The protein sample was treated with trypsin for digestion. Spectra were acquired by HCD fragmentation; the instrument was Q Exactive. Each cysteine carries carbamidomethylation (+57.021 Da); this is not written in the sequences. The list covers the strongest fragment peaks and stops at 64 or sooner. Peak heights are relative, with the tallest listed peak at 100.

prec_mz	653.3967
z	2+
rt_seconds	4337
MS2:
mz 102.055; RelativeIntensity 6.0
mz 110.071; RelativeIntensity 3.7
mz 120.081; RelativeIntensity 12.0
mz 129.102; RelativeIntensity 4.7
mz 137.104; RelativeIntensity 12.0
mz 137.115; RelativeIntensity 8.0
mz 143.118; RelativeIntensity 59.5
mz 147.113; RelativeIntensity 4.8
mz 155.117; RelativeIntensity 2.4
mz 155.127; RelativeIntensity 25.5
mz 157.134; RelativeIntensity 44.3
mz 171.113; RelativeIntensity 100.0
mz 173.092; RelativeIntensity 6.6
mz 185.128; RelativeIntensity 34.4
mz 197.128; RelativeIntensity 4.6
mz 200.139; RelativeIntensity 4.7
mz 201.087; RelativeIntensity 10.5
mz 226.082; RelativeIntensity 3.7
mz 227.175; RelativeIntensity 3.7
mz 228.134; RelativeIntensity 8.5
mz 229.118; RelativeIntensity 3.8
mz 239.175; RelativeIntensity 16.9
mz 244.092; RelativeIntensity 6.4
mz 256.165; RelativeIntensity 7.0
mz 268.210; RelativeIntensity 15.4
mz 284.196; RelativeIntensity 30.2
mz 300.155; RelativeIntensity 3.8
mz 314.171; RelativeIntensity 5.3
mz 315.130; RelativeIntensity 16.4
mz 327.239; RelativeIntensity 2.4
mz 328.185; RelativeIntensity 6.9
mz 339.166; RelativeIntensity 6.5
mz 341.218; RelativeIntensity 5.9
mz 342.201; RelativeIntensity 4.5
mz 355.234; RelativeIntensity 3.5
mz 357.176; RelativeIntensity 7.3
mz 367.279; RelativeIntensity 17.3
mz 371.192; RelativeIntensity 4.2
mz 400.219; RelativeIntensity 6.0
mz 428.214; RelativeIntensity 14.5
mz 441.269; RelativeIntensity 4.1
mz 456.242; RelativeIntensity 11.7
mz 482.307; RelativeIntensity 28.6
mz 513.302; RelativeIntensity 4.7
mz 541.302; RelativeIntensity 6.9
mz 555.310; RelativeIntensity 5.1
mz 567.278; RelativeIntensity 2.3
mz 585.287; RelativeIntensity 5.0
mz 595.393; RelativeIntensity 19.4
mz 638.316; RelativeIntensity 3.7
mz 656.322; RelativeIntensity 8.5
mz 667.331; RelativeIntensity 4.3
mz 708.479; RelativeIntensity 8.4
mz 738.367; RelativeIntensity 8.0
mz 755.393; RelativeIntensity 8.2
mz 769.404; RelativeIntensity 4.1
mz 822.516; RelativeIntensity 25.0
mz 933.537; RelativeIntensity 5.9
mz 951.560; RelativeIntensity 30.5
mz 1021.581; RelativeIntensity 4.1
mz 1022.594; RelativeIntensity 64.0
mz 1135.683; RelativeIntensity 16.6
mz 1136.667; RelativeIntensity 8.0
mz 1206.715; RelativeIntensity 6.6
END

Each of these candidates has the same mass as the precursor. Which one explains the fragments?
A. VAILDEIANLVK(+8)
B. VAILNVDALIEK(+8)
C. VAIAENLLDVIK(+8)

C: VAIAENLLDVIK(+8).

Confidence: confident
Matched peaks: 155.127 [y1+ +K(+8)] | 268.210 [y2+ +I] | 367.279 [y3+ +V] | 482.307 [y4+ +D] | 595.393 [y5+ +L] | 708.479 [y6+ +L] | 822.516 [y7+ +N] | 951.560 [y8+ +E] | 1022.594 [y9+ +A] | 1135.683 [y10+ +I] | 1206.715 [y11+ +A] | 171.113 [b2+ +VA] | 284.196 [b3+ +I] | 355.234 [b4+ +A] | 137.115 [y1-H2O+] | 143.118 [a2+] | 327.239 [a4+] | 157.134 [int(AI-CO)] | 173.092 [int(AE-CO)] | 185.128 [int(AI)] | 200.139 [int(NL-CO)] | 201.087 [int(AE)] | 226.082 [int(EN-H2O)] | 227.175 [int(LL)] | 228.134 [int(NL)] | 229.118 [int(LD)] | 244.092 [int(EN)] | 256.165 [int(AIA)] | 314.171 [int(IAE)] | 315.130 [int(AEN)] | 328.185 [int(LDV)] | 339.166 [int(ENL-H2O)] | 341.218 [int(NLL)] | 342.201 [int(LLD)] | 357.176 [int(ENL)] | 428.214 [int(IAEN)] | 441.269 [int(LLDV)] | 456.242 [int(NLLD)] | 102.055 [immonium E]